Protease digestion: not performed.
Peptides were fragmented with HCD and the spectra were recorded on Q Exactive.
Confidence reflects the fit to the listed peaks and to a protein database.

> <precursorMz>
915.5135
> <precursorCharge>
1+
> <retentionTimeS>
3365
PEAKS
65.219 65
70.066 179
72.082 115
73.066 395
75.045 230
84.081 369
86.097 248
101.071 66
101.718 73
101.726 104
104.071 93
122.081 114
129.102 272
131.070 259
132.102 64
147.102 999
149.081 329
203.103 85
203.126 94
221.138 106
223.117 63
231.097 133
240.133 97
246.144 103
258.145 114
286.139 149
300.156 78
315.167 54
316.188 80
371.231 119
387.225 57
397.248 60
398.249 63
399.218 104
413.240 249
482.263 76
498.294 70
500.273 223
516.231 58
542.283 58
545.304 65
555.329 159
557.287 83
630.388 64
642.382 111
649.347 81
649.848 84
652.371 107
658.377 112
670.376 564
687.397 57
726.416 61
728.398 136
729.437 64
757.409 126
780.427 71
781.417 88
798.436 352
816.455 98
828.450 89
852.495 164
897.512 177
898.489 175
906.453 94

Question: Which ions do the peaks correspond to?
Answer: 670.38 (b6); 84.08 (immonium K-NH3); 798.44 (b7); 413.24 (int. LEGL); 86.10 (immonium L/I); 500.27 (b4); 897.51 (parent-H2O); 898.49 (parent-NH3); 371.23 (b3); 72.08 (immonium V); 258.15 (b2); 658.38 (y6); 642.38 (a6); 652.37 (b6-H2O); 399.22 (y4-NH3); 246.14 (y2); 781.42 (b7-NH3); 557.29 (b5); 300.16 (int. LEG); 482.26 (b4-H2O); 780.43 (b7-H2O); 101.07 (immonium Q)

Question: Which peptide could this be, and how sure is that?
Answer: {"KELEGLQV": 0.99}

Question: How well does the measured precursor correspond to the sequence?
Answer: Calculation gives m/z 915.5146, hence an error of -1.2 ppm.

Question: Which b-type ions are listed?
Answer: b2, b3, b4, b5, b6 and b7.

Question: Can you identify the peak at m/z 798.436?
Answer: m/z 798.436, ion b7, the first 7 residues (KELEGLQ), charge 1+.

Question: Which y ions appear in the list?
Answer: y2 and y6.